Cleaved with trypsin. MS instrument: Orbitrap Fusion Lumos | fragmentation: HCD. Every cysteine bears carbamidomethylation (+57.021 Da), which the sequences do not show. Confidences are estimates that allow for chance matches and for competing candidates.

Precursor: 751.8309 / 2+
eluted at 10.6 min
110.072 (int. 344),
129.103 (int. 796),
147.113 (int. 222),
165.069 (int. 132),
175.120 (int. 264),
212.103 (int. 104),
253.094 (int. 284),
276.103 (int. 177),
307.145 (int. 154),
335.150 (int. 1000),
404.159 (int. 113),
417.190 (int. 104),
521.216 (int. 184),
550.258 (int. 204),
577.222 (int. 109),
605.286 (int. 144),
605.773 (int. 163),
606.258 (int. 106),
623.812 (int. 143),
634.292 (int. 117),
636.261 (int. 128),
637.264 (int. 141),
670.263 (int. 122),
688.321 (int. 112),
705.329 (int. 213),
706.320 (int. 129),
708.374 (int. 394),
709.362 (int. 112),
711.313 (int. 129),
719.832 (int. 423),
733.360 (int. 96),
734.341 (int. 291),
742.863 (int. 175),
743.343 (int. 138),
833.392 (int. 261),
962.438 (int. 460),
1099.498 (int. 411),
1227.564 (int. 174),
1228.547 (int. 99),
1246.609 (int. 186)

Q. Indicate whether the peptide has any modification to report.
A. Yes, as follows: oxidation on M1.

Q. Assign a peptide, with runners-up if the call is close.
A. M(+15.99)QQHEQALADCR, 99%

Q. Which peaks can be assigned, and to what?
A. 110.072 imm. H, 175.120 y1, 212.103 b2-CH4SO, 276.103 b2, 335.150 y2, 404.159 b3, 521.216 y4, 550.258 y9++, 605.286 y10-H2O++, 605.773 y10-NH3++, 634.292 y5, 670.263 b5, 688.321 y6-NH3, 705.329 y6, 719.832 parent-CH4SO++, 833.392 y7, 962.438 y8, 1099.498 y9, 1227.564 y10

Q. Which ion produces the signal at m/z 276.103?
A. m/z 276.103 represents b2, namely the first 2 residues (MQ), charge 1+.